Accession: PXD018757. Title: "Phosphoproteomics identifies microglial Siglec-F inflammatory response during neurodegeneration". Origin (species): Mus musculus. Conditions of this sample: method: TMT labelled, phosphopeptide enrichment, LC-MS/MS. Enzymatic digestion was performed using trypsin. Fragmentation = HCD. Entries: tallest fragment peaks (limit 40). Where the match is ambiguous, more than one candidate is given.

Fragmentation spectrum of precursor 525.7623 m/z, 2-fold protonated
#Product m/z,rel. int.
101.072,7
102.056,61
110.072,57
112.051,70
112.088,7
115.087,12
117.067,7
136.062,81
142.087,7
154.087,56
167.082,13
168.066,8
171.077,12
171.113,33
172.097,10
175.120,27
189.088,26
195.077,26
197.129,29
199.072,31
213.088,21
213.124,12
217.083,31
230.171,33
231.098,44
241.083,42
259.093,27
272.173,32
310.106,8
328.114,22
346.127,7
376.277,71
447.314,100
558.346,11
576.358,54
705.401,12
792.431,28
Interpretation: [+42.0106]-ESSEEAK[+229.1629] (prob. 45%); or [+42.0106]-ESESEAK[+229.1629] (prob. 30%)
Fragment assignments (first sequence): 102.06 (immonium E), 230.17 (intact tag), 231.10 (a_2), 241.08 (b_2-H2O), 259.09 (b_2), 328.11 (b_3-H2O), 346.13 (b_3), 376.28 (y_1), 447.31 (y_2), 558.35 (y_3-H2O), 576.36 (y_3), 705.40 (y_4), 792.43 (y_5)